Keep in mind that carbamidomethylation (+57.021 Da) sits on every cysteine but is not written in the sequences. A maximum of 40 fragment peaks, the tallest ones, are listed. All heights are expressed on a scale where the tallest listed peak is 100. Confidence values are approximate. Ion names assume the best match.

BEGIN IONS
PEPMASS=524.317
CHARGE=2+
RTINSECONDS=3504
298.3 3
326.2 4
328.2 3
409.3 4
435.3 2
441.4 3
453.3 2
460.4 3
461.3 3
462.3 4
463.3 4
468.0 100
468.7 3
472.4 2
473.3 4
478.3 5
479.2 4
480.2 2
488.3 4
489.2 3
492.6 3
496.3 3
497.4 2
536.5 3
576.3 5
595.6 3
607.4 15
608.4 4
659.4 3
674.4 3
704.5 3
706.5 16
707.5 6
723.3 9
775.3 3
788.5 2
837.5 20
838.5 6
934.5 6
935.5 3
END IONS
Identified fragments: 536.5 [y4]; 607.4 [y5]; 706.5 [y6]; 837.5 [y7]; 934.5 [y8]; 468.0 [y8++]; 441.4 [b4]; 788.5 [b7]; 608.4 [y5 isotope]; 707.5 [y6 isotope]; 838.5 [y7 isotope]; 935.5 [y8 isotope]
Best match: LPMVAYIIK (0.99)
Elemental formula: C51H86N10O11S; Neutral mass: 1046.619 Da

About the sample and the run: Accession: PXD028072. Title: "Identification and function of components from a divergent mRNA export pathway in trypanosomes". Species of origin: Trypanosoma cruzi Dm28c. Conditions of this sample: strain: Dm28c; treatment: pull-down bait TcSub2. Enzymatic digestion was performed using trypsin. Recorded on LTQ Orbitrap XL ETD. Low-resolution MS/MS; allow 0.5 m/z on fragment masses.